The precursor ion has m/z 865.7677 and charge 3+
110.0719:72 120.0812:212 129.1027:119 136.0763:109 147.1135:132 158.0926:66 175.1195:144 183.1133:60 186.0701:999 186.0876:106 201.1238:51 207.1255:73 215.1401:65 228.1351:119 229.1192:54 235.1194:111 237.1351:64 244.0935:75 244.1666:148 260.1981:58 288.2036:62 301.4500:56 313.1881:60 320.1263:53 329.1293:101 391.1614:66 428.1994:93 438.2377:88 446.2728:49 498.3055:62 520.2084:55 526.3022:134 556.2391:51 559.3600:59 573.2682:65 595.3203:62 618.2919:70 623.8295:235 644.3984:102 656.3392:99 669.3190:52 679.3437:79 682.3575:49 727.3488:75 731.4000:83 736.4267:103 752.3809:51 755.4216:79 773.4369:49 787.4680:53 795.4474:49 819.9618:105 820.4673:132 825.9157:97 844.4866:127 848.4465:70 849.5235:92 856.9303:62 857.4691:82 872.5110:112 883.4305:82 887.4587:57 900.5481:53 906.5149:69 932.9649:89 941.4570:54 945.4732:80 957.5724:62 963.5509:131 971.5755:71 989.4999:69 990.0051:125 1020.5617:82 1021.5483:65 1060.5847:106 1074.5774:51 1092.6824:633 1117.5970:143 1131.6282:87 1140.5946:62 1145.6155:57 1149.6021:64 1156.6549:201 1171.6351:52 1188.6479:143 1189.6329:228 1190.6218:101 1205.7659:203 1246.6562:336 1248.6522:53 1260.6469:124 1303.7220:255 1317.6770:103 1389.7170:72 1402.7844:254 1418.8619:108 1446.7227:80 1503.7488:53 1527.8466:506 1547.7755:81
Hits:
#1 LNENFLVDFGAEPEGPALAH(cam)ELR, weak, 50%
#2 LNENFLVDFGAEPEGPALAHE(cam)LR, very weak, 20%
Localization is not certain.
Assigned peaks, assuming the first: 175.1195 -> y1 | 288.2036 -> y2 | 682.3575 -> y5 | 795.4474 -> y6 | 963.5509 -> y8 | 1020.5617 -> y9 | 1149.6021 -> y10 | 1246.6562 -> y11 | 623.8295 -> y11++ | 1446.7227 -> y13 | 1503.7488 -> y14 | 752.3809 -> y14++ | 825.9157 -> y15++ | 883.4305 -> y16++ | 932.9649 -> y17++ | 989.4999 -> y18++ | 228.1351 -> b2 | 618.2919 -> b5 | 945.4732 -> b8 | 158.0926 -> y1-NH3 | 679.3437 -> y12-H2O++ | 320.1263 -> internal-DFG | 391.1614 -> internal-ENF | 110.0719 -> Imm-H | 120.0812 -> Imm-F | 990.0051 -> y18++ isotope

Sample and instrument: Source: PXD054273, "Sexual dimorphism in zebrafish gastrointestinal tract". The specimen is from Danio rerio. Peptides were generated by digestion with trypsin. The instrument in this experiment was Q Exactive HF; ions were fragmented by HCD.